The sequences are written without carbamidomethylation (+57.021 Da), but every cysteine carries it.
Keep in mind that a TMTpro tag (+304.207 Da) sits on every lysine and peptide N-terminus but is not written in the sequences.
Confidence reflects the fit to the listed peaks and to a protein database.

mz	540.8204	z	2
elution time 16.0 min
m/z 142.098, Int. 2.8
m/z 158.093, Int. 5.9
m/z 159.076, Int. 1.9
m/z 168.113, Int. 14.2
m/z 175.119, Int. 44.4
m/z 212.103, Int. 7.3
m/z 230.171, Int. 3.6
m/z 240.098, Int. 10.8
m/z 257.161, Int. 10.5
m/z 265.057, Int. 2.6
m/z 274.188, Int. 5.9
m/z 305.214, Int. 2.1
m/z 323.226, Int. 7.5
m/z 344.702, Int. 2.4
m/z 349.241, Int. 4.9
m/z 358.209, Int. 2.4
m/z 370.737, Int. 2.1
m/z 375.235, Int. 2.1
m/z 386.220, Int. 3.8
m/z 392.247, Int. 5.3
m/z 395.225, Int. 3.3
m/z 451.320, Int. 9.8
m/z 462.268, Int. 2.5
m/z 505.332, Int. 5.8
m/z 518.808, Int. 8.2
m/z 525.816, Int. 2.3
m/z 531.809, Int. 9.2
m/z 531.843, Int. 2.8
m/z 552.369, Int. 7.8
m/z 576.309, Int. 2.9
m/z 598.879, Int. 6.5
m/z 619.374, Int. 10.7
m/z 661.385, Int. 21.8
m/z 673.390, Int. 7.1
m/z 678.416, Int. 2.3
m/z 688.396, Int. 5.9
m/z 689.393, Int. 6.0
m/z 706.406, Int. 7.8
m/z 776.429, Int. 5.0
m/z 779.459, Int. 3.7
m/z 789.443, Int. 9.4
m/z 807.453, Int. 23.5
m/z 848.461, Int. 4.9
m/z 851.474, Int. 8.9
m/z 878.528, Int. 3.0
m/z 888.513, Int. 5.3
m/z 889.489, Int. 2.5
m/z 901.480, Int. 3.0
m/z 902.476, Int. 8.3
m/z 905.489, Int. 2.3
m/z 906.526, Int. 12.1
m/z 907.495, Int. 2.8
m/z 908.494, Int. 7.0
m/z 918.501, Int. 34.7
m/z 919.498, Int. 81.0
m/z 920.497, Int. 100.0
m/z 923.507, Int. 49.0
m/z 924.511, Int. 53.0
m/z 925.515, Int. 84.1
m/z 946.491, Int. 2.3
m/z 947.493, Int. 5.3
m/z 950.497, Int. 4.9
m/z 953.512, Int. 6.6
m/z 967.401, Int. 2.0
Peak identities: 175.119 = y1, 274.188 = y2, 375.235 = y3, 462.268 = y4, 576.309 = y5, 689.393 = y6, 392.247 = b1, 505.332 = b2, 619.374 = b3, 706.406 = b4, 807.453 = b5, 906.526 = b6, 158.093 = y1-NH3, 257.161 = y2-NH3, 358.209 = y3-NH3, 688.396 = b4-H2O, 789.443 = b5-H2O, 888.513 = b6-H2O, 889.489 = b6-NH3, 678.416 = a4, 779.459 = a5, 878.528 = a6, 305.214 = whole tag
First choice: SINSTVR
Confidence: high, 99%
Other contenders: nothing close
Modified residues: only the fixed ones; Molecular formula: C39[13C]7H82N12[15N]2O15; Calculated mass: 1079.6260 Da; Error: +0.3 ppm; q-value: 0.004; Protein's organism: Mus musculus; Measured neutral mass: 1079.626 Da; Specificity: one end was not made by the enzyme

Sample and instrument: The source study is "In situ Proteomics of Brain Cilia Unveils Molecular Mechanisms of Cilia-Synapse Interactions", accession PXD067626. The sample was obtained from Mus musculus. The sample: extract: streptavidin-enriched biotinylated proteins; fraction: fraction 6. The protease here was trypsin. How were the ions fragmented? By HCD.